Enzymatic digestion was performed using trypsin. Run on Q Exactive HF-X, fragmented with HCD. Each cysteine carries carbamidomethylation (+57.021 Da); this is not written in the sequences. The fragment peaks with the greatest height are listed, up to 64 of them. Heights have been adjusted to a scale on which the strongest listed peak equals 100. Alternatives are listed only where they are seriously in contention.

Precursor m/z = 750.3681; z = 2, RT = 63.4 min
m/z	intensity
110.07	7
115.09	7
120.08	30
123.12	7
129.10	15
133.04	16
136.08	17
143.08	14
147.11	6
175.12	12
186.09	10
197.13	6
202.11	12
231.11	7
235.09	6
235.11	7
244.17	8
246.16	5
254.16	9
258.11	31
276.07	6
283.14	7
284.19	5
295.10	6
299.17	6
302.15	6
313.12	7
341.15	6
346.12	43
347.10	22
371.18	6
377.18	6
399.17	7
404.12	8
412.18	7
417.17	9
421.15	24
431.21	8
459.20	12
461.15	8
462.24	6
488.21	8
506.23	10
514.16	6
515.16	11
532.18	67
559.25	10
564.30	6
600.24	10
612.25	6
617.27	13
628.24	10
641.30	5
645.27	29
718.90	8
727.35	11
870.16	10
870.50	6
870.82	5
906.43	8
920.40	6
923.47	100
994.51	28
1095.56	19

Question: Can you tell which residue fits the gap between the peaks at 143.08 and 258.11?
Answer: With a residue mass of 115.03, aspartate (D) matches the gap of 115.03.

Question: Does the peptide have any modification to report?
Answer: None.

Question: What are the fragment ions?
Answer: y7 923.47, b3 258.11, Imm-F 120.08, y8 994.51, y9 1095.56, Imm-Y 136.08, b2 143.08, y1 175.12, y5 727.35, b6-H2O 559.25, b5 506.23, b5-H2O 488.21, a2 115.09, y7 2+ 462.24

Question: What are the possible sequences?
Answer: AADFTAPVYFQNR (firm)

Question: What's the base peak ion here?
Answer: The identity of the m/z 923.47 peak is y7: the last 7 residues (PVYFQNR), charge 1+.

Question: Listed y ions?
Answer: y1, y5, y7, y8 and y9.

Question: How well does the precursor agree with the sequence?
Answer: The calculated m/z is 750.3675, so the error is +0.8 ppm.